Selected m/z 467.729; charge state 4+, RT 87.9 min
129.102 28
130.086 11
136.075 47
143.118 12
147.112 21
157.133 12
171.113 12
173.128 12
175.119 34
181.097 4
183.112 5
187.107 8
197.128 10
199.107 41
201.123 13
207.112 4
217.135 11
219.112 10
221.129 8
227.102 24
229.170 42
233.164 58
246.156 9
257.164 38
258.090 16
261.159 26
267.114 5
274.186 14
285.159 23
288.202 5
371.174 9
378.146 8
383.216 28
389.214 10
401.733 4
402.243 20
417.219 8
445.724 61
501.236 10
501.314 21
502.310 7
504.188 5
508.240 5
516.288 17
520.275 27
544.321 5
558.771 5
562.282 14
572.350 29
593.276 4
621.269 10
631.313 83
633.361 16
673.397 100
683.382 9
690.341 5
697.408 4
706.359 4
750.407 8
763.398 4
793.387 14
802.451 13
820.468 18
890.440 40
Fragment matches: 136.08 is imm(Y) | 175.12 is y(1) | 246.16 is y(2) | 267.11 is a(2) | 371.17 is internal-PC[+57.0215]I | 378.15 is b(3)-H2O | 383.22 is y(3) | 445.72 is y(7)++ | 501.24 is y(8)-H2O++ | 520.28 is y(4) | 558.77 is y(9)++ | 621.27 is b(6)-H2O | 633.36 is y(5) | 793.39 is y(6) | 890.44 is y(7)
Best hit: YMTVSGLPEPC[+57.0215]IHHAR
Est. probability: 0.99
Modifications: carbamidomethylation on C11; Molecular formula: C81H126N24O23S2; Theoretical neutral mass: 1866.8869 Da; Intensity explained: 27%; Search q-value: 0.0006; Taxon: Mus musculus; Measured neutral mass: 1866.887 Da
Likely interfering peptide: IFTAVLNR, charge 2, m/z 467.28; its peaks: 261.16 is b(2) | 402.24 is y(3) | 501.31 is y(4) | 572.35 is y(5) | 673.40 is y(6) | 820.47 is y(7)

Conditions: Derived from Mus musculus. Conditions of this sample: material: whole brain lysate immunoprecipitate; treatment: anti-Gαo IP, GDP; dose: 100 µM nucleotide; extract: gel plug in-gel tryptic digest. The protease used was trypsin. Tandem mass spectra were obtained on Q Exactive Plus.